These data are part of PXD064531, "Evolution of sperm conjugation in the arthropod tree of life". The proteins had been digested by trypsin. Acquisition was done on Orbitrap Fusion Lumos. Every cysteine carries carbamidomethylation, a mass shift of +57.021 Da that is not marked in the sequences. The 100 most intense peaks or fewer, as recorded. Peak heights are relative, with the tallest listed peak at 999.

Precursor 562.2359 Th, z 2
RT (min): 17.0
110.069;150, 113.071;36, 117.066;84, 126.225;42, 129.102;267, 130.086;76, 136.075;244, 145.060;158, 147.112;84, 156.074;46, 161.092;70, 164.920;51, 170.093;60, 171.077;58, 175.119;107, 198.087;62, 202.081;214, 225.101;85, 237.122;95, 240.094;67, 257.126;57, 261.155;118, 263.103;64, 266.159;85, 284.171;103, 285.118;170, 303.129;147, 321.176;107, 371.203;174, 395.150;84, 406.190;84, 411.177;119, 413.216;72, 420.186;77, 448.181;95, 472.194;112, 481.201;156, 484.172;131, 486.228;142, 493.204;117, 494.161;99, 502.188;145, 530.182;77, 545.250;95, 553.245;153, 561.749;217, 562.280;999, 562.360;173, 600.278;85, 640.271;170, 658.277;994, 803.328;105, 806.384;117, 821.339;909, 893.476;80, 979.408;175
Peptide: SGGTYGDDSHK, probability 0.99
Modifications: none; Elemental formula: C45H66N14O20; Calculated monoisotopic mass: 1122.4578 Da; Precursor mass error: -0.5 ppm; Explained intensity: 54%; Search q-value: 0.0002; Precursor neutral mass: 1122.457 Da
Labelled peaks: imm. H 110.069 | a_2+ 117.066 | y_1-H2O+ 129.102 | y_1-NH3+ 130.086 | imm. Y 136.075 | b_2+ 145.060 | y_1+ 147.112 | b_3+ 202.081 | y_2-H2O+ 266.159 | y_2+ 284.171 | b_4-H2O+ 285.118 | b_4+ 303.129 | y_3+ 371.203 | y_7++ 411.177 | b_5-H2O+ 448.181 | y_9-H2O++ 481.201 | y_4+ 486.228 | y_6-H2O+ 640.271 | y_6+ 658.277 | y_7-H2O+ 803.328 | y_7+ 821.339 | y_9+ 979.408